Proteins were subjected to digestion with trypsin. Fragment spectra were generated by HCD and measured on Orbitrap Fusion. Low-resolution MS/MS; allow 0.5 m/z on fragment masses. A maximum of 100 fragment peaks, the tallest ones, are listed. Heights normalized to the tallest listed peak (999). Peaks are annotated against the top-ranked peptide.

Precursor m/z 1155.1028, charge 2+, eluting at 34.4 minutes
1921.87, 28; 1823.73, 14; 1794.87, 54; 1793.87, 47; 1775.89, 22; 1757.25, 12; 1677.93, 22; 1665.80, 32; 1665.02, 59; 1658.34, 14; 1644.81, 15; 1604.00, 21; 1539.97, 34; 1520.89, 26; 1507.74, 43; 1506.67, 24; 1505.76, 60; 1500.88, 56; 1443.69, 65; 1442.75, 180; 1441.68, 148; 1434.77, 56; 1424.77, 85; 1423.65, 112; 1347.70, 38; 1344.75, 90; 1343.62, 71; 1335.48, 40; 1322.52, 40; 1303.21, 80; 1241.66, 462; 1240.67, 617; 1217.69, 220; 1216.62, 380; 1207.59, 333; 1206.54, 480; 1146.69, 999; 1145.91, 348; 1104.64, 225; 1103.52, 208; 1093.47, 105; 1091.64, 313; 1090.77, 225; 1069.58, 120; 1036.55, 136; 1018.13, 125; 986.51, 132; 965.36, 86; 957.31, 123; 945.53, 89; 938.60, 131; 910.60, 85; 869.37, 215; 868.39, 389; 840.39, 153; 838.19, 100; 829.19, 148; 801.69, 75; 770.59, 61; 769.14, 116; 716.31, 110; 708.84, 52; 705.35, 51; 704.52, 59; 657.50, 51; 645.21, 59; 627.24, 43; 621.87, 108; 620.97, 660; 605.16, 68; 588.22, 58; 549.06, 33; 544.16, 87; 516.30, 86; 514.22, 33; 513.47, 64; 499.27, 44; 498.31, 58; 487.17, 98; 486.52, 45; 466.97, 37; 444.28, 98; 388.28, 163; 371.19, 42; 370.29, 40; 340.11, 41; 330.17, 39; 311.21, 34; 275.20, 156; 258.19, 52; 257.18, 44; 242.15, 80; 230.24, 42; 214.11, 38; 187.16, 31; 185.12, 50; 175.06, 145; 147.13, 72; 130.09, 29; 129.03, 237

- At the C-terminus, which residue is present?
  Lysine, K.

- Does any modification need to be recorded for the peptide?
  Modifications to report: none.

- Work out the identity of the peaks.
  {"y1 +K": 147.13, "y2 +K": 275.20, "y3 +L": 388.28, "y4 +Q": 516.30, "y5 +E": 645.21, "y9": 1103.52, "y10 +L": 1216.62, "y12 +AG": 1344.75, "y13 +P": 1441.68, "y20++": 1090.77, "b4": 487.17, "b5 +G": 544.16, "b8 +PQV": 868.39, "b9 +P": 965.36, "b10 +A": 1036.55, "b11 +G": 1093.47, "b12 +L": 1206.54, "b14 +PM": 1434.77, "b17 +TEE": 1793.87, "b18 +Q": 1921.87, "b19++ +L": 1018.13, "y1-H2O": 129.03, "y2-H2O": 257.18, "y2-NH3": 258.19, "y3-H2O": 370.29, "y3-NH3": 371.19, "y4-H2O": 498.31, "y13-H2O": 1423.65, "b17-H2O": 1775.89, "a8": 840.39, "a15": 1507.74, "p-H2O++": 1145.91, "b8 isotope": 869.37, "b12 isotope": 1207.59, "y10 isotope": 1217.69, "y13-H2O isotope": 1424.77, "b17 isotope": 1794.87}

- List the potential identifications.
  {"ENSRGPQVPAGLPMTEEQLKK": "99%"}

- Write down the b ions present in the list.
  b4, b5, b8, b9, b10, b11, b12, b14, b17, b18 and b19.

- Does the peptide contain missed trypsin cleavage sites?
  Count: 2. Location: after R4 and K20.

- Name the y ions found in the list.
  y1, y2, y3, y4, y5, y9, y10, y12, y13 and y20.

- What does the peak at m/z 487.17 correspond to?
  At m/z 487.17: b4, corresponding to the first 4 residues (ENSR), charge 1+.